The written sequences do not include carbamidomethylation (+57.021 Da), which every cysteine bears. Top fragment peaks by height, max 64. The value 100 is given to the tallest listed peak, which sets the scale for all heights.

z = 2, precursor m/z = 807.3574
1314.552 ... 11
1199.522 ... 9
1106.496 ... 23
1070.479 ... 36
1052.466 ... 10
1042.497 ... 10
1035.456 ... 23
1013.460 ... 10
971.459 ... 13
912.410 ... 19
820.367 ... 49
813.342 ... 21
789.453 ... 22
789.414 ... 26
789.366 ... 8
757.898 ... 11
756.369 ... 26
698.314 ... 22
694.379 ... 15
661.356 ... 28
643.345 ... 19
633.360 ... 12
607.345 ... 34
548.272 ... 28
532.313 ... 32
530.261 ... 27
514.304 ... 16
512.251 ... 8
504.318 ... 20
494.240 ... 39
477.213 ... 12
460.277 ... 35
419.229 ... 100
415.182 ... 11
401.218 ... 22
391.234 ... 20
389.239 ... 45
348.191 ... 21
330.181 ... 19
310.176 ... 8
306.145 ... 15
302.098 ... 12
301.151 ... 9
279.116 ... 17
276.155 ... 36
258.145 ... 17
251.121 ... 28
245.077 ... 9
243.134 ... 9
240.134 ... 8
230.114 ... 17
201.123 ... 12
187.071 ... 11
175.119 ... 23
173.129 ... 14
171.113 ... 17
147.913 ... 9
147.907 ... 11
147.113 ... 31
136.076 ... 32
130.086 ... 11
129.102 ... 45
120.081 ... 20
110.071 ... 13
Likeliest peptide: MFTQASQPQM[Oxidation]WDK
Probability correct: 90%
Mods: oxidation on M10; From protein: Methyltransferase domain-containing protein (SMUL_0096, A0AA86AIX1); Neutral mass: 1612.700 Da; Residues the ladder does not order: M1-F2, T3-Q4, S6-Q7, P8-D12
Ions assigned:
1314.552 ... 11 (?)
1199.522 ... 9 (?)
1106.496 ... 23 (y9)
1070.479 ... 36 (?)
1052.466 ... 10 (?)
1042.497 ... 10 (y9-CH4SO)
1035.456 ... 23 (y8)
1013.460 ... 10 (?)
971.459 ... 13 (y8-CH4SO)
912.410 ... 19 (?)
820.367 ... 49 (y6)
813.342 ... 21 (?)
789.453 ... 22 (?)
789.414 ... 26 (?)
789.366 ... 8 (?)
757.898 ... 11 (?)
756.369 ... 26 (y6-CH4SO)
698.314 ... 22 (?)
694.379 ... 15 (?)
661.356 ... 28 (?)
643.345 ... 19 (?)
633.360 ... 12 (?)
607.345 ... 34 (?)
548.272 ... 28 (?)
532.313 ... 32 (?)
530.261 ... 27 (?)
514.304 ... 16 (?)
512.251 ... 8 (?)
504.318 ... 20 (?)
494.240 ... 39 (?)
477.213 ... 12 (?)
460.277 ... 35 (?)
419.229 ... 100 (?)
415.182 ... 11 (?)
401.218 ... 22 (?)
391.234 ... 20 (?)
389.239 ... 45 (?)
348.191 ... 21 (?)
330.181 ... 19 (?)
310.176 ... 8 (?)
306.145 ... 15 (?)
302.098 ... 12 (?)
301.151 ... 9 (?)
279.116 ... 17 (b2)
276.155 ... 36 (?)
258.145 ... 17 (?)
251.121 ... 28 (a2)
245.077 ... 9 (?)
243.134 ... 9 (?)
240.134 ... 8 (?)
230.114 ... 17 (?)
201.123 ... 12 (?)
187.071 ... 11 (?)
175.119 ... 23 (?)
173.129 ... 14 (?)
171.113 ... 17 (?)
147.913 ... 9 (?)
147.907 ... 11 (?)
147.113 ... 31 (y1)
136.076 ... 32 (?)
130.086 ... 11 (y1-NH3)
129.102 ... 45 (y1-H2O)
120.081 ... 20 (F immonium)
110.071 ... 13 (?)

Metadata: Species in the dataset: Sulfurospirillum multivorans and Sulfurospirillum cavolei NBRC 109482. The proteins underwent trypsin digestion. Note that the data were acquired on Orbitrap Fusion with HCD fragmentation.